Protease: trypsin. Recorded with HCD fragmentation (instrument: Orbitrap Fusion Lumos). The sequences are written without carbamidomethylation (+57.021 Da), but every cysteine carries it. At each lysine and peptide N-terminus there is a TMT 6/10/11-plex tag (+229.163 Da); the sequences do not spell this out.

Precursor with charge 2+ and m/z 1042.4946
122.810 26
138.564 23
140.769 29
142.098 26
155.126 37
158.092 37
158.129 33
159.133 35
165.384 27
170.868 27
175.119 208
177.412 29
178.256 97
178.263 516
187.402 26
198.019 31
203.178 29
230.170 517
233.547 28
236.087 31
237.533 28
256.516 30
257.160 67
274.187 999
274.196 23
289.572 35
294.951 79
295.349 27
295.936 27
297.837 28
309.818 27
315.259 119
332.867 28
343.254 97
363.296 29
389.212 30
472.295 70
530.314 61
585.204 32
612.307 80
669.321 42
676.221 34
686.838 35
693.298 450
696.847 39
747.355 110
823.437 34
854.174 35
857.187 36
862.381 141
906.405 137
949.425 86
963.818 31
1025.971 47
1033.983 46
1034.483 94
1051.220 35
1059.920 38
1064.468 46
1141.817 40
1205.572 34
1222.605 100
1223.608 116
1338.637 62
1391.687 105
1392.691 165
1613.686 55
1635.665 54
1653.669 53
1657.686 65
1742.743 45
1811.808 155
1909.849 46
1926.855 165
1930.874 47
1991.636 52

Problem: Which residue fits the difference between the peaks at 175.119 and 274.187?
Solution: Delta = 99.068; match: valine (V) (residue mass 99.068).

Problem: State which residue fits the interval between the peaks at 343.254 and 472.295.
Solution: Between the peaks lies a gap of 129.041, matching glutamate (E), for which the residue mass is 129.043.

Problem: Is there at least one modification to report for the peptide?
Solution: No modifications to list.

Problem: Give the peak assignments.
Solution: 175.119 -> y1 +R, 274.187 -> y2 +V, 389.212 -> y3 +D, 693.298 -> y6 +GSC, 1222.605 -> y9 +KGD, 669.321 -> y10^2 +D, 343.254 -> b1 +I, 472.295 -> b2 +E, 747.355 -> b4 +CD, 862.381 -> b5 +D, 1391.687 -> b8 +KGD, 158.092 -> y1-NH3, 257.160 -> y2-NH3, 1205.572 -> y9-NH3, 315.259 -> a1, 1033.983 -> precursor-NH3^2, 530.314 -> internal-DKG, 230.170 -> tag ion, 1034.483 -> precursor-NH3^2 iso1, 1223.608 -> y9 iso1, 1392.691 -> b8 iso1

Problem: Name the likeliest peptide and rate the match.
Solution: IECDDKGDGSCDVR, probability 99%

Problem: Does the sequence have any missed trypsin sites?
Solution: The count is 1, after K6.

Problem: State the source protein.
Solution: Filamin C, gamma (Flnc, A0A8C2QDH2), residues 617 to 630 (other genes whose proteins hold it: 5).

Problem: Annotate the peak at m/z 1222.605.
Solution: m/z 1222.605 is y9: the last 9 residues (KGDGSCDVR), charge 1+.